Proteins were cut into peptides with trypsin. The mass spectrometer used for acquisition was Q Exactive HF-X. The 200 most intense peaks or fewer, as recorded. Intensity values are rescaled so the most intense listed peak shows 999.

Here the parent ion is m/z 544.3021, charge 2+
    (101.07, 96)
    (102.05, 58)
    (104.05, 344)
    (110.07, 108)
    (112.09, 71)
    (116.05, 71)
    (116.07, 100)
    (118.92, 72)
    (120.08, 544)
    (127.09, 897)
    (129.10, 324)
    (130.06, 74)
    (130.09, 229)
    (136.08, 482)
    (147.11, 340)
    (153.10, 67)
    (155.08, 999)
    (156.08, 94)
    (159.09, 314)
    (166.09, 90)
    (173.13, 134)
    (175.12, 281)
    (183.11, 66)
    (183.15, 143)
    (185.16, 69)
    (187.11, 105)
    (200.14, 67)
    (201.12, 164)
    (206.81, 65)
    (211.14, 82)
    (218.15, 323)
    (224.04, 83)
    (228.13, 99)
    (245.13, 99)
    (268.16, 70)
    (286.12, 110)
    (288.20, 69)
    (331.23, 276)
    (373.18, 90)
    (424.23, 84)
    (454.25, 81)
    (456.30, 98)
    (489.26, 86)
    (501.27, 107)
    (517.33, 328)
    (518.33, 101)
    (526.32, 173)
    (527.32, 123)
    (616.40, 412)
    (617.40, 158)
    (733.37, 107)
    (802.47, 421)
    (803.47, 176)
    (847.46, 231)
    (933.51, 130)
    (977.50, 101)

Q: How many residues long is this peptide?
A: 10 residues.

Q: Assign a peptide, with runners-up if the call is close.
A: {"GPMWVSVLAK": "almost certain, 99%"}

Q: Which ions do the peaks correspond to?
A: y1 (147.11); y2 (218.15); y3 (331.23); y5 (517.33); y6 (616.40); y7 (802.47); y8 (933.51); b2 (155.08); b3 (286.12); y1-H2O (129.10); y1-NH3 (130.09); y2-NH3 (201.12); a2 (127.09); VS internal (187.11); WVS internal (373.18); imm. M (104.05); imm. W (159.09); b2 13C (156.08); y5 13C (518.33); y6 13C (617.40)

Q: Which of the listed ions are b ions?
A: b2 and b3.

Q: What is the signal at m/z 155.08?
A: Ion b2 is the peak at m/z 155.08: the first 2 residues (GP), charge 1+.

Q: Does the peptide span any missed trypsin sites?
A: Missed sites: 0.